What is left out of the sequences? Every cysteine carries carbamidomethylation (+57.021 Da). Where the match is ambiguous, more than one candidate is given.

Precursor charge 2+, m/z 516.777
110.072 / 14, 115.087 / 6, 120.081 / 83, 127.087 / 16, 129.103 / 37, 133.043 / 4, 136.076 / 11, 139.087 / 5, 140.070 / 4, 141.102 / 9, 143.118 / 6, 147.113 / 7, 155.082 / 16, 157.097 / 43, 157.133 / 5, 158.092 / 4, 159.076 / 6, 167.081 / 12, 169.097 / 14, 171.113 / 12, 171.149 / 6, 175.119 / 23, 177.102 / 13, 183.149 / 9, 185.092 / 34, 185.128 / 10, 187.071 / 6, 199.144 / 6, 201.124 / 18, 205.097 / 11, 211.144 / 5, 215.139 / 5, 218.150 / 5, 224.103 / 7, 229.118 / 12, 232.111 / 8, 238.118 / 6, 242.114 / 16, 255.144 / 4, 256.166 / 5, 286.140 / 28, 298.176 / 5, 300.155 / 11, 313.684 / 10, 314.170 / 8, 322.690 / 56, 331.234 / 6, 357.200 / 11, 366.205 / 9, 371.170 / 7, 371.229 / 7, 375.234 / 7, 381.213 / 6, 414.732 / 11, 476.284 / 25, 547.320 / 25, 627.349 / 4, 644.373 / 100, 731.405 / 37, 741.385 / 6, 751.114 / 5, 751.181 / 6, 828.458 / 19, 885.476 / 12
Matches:
1. FGPSPATSLR 99%
Modified residues: none
Elemental formula: C46H73N13O14
Calculated monoisotopic mass: 1031.5400 Da
Assigned peaks:
120.081  Imm-F
127.087  int(GP-CO)
141.102  int(PA-CO)
155.082  int(GP)
157.097  int(PS-CO)
158.092  y1-NH3+
167.081  int(PS-H2O)
169.097  int(PA)
175.119  y1+
177.102  a2+
185.092  int(PS)
201.124  int(SL)
205.097  b2+
224.103  int(GPS-H2O)
242.114  int(GPS)
313.684  y6-H2O++
322.690  y6++
357.200  y7-H2O++
366.205  y7++
371.170  b4-H2O+
375.234  y3+
414.732  y8++
476.284  y4+
547.320  y5+
627.349  y6-NH3+
644.373  y6+
731.405  y7+
828.458  y8+
885.476  y9+

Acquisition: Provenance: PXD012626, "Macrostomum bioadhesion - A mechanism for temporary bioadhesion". Species of origin: Macrostomum lignano. Sample conditions: strain: DV1. Cleavage enzyme: trypsin. Recorded with HCD fragmentation (instrument: Q Exactive).